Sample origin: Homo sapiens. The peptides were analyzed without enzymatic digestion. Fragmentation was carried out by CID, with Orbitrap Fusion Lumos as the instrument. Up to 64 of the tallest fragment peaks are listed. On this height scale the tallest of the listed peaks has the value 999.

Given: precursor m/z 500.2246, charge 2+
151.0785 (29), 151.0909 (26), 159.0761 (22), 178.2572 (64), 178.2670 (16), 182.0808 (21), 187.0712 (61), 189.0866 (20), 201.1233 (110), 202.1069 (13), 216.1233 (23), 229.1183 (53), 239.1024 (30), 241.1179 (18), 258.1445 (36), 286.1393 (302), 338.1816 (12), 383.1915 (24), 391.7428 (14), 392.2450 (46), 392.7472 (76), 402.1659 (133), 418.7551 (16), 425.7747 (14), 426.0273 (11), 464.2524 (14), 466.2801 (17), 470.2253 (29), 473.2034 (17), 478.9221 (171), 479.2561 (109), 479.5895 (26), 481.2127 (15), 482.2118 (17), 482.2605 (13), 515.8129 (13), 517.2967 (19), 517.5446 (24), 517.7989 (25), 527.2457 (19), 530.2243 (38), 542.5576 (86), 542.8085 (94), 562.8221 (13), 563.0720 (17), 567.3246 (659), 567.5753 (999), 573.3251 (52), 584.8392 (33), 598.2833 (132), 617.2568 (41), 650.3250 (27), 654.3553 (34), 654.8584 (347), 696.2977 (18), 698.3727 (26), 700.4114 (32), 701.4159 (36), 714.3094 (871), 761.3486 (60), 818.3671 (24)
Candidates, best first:
  GEVPSGAYGY - 99%
Formula: C45H62N10O16
Calculated mass: 998.4345 Da
Precursor error: +0.1 ppm
Explained intensity: 35%
Backbone bonds with an ion: 8 of 9
Measured neutral mass: 998.435 Da
Residues the ladder does not order: G1-E2
Peak identities:
  159.0761 a2
  182.0808 y1
  187.0712 b2
  239.1024 y2
  258.1445 a3
  286.1393 b3
  383.1915 b4
  402.1659 y3
  470.2253 b5
  473.2034 y4
  527.2457 b6
  530.2243 y5
  598.2833 b7
  617.2568 y6
  696.2977 y7-H2O
  714.3094 y7
  761.3486 b8
  818.3671 b9